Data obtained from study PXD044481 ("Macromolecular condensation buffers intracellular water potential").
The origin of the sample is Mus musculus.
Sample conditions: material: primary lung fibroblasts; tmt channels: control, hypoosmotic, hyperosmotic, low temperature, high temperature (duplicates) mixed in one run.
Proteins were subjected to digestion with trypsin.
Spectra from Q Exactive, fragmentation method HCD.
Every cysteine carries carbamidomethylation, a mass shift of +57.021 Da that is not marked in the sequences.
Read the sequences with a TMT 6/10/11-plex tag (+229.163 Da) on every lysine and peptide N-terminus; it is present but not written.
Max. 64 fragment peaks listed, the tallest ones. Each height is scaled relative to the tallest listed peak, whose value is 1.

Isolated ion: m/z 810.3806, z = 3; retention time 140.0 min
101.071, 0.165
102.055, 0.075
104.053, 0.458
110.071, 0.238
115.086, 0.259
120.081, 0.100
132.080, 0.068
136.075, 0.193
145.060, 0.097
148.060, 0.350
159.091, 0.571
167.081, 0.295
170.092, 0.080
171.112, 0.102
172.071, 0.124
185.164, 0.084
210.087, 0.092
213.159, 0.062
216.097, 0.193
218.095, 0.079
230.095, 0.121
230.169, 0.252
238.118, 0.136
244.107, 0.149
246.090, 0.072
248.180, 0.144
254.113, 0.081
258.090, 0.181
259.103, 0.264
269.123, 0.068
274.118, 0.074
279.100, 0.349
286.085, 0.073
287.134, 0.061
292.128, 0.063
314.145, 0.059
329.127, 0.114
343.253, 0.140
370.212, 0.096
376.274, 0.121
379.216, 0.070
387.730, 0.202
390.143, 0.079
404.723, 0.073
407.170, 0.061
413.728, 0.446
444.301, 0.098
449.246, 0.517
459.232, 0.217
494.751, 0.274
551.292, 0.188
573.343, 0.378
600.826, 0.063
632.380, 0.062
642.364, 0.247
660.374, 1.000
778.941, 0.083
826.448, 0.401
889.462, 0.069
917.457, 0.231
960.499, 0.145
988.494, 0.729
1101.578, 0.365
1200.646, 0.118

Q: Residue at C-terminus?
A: It is glutamate (E).

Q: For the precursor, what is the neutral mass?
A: Evaluating 3 × (m/z − 1.00728) gives 2428.120 Da.

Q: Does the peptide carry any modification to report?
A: No, none to report.

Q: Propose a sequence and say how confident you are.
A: {"LTESPCALVASQYGWSGNME": "very strong"}

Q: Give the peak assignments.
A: 660.374: b(4)+, 988.494: b(7)+, 159.091: imm W, 104.053: imm M, 573.343: b(3)+, 1101.578: b(8)+, 148.060: y(1)+, 279.100: y(2)+, 259.103: int. SGN, 230.169: cleaved tag, 642.364: b(4)-H2O+, 917.457: b(6)+, 136.075: imm Y, 216.097: int. SQ, 258.090: int. PC, 101.071: imm Q, 244.107: int. GW, 960.499: a(7)+, 343.253: b(1)+, 172.071: int. GN, 230.095: int. PC-CO, 1200.646: b(9)+, 329.127: int. PCA, 171.112: int. VA, 444.301: b(2)+, 145.060: int. SG, 185.164: int. LV-CO, 218.095: int. NM-CO, 390.143: int. SGNM, 102.055: imm E, 274.118: int. WS, 246.090: int. NM, 889.462: a(6)+, 269.123: int. ASQ-H2O, 292.128: int. QY, 213.159: int. LV, 632.380: a(4)+, 287.134: int. ASQ, 407.170: int. YGW

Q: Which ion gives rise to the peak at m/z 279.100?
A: The peak at m/z 279.100 is y(2)+: the last 2 residues (ME), charge 1+.

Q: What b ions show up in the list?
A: b1, b2, b3, b4, b6, b7, b8 and b9.